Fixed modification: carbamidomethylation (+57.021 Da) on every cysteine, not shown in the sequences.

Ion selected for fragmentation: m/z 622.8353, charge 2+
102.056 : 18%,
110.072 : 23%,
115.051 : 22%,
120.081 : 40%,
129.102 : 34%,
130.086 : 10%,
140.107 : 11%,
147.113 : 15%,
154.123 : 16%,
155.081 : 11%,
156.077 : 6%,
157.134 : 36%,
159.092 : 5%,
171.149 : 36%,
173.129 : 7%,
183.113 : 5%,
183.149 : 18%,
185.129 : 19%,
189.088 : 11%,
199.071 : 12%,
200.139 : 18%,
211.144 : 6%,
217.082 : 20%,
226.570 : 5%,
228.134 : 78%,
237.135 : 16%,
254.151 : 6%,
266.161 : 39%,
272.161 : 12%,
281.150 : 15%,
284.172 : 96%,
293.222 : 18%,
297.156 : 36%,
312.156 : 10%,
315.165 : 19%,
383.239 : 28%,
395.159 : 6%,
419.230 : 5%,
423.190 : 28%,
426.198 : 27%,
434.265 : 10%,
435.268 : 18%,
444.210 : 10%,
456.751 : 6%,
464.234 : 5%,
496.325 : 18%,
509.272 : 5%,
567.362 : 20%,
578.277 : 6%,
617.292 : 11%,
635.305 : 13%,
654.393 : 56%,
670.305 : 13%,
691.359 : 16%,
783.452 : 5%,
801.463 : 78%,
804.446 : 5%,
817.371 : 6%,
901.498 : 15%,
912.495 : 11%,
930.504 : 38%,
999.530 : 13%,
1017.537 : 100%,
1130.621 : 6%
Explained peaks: 147.113 y1, 284.172 y2, 383.239 y3, 496.325 y4, 567.362 y5, 654.393 y6, 801.463 y7, 930.504 y8, 1017.537 y9, 509.272 y9++, 1130.621 y10, 115.051 b1, 228.134 b2, 315.165 b3, 444.210 b4, 129.102 y1-H2O, 130.086 y1-NH3, 266.161 y2-H2O, 783.452 y7-H2O, 912.495 y8-H2O, 456.751 y8-H2O++, 999.530 y9-H2O, 297.156 b3-H2O, 426.198 b4-H2O, 200.139 a2, 157.134 int AL-CO, 185.129 int AL, 189.088 int SE-CO, 199.071 int SE-H2O, 217.082 int SE, 237.135 int VH, 254.151 int SAL-H2O, 272.161 int SAL, 419.230 int FSAL, 102.056 imm. E, 110.072 imm. H, 120.081 imm. F
Candidate: (carb)-ALSEFSALVHK, 90%
Chemical formula: C56H89N15O17
Calculated monoisotopic mass: 1243.6561 Da
Explained intensity: 76%
Bonds covered: 10 of 10

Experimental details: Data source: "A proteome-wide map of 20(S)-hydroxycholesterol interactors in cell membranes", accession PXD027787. The sample was sourced from Mus musculus. Conditions of this sample: strain: NIH3T3; material: cell lysate; extract: biotinylated 20(S)-hydroxycholesterol probe pulldown. Proteolytic enzyme: trypsin. Fragmentation was carried out by HCD.